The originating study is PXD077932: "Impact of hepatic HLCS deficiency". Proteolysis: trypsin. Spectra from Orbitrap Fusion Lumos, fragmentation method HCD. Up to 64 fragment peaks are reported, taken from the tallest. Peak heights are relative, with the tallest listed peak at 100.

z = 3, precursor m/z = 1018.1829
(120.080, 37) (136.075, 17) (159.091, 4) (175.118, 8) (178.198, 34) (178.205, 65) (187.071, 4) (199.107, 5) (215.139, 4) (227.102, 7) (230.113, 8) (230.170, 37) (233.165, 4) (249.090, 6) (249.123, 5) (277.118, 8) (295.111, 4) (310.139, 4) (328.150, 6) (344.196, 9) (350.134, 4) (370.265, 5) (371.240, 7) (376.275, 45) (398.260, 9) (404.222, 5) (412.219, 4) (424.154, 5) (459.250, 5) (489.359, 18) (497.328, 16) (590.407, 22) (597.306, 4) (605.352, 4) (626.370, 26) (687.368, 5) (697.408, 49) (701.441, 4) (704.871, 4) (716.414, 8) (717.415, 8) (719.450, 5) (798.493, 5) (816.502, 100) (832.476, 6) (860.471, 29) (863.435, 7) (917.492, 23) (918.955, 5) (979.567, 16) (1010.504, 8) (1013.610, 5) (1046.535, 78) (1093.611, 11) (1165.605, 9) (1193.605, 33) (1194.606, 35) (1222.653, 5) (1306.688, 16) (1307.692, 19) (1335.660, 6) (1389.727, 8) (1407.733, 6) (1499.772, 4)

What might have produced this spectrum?
[+229.1629]-PAVEAYGEFLTM[+15.9949]FEENYPETLK[+229.1629], 99%

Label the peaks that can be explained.
- y5, 816.502
- b8, 1046.535
- b5, 697.408
- y1, 376.275
- tag ion, 230.170
- immonium F, 120.080
- b9 isotope, 1194.606
- b9, 1193.605
- b6, 860.471
- b4, 626.370
- b7, 917.492
- y3, 590.407
- b10 isotope, 1307.692
- y2, 489.359
- immonium Y, 136.075
- y6, 979.567
- b10, 1306.688
- b3, 497.328
- y7, 1093.611
- b2, 398.260
- a9, 1165.605
- EF internal, 277.118
- b11-H2O, 1389.727
- PE internal, 227.102
- b11, 1407.733
- PET internal, 328.150
- TM[+15.9949] internal, 249.090
- a6, 832.476
- y4, 719.450
- y8, 1222.653
- PE-CO internal, 199.107
- y5-H2O, 798.493
- a2, 370.265
- EF-CO internal, 249.123
- M[+15.9949]FE internal, 424.154
- YGE internal, 350.134
- PET-H2O internal, 310.139
- GE internal, 187.071
- y4-H2O, 701.441
- LT internal, 215.139
- M[+15.9949]F internal, 295.111

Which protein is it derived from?
SEC14-like protein 2 (Sec14l2, Q99J08), residues 166 to 187.

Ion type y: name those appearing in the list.
y1, y2, y3, y4, y5, y6, y7 and y8.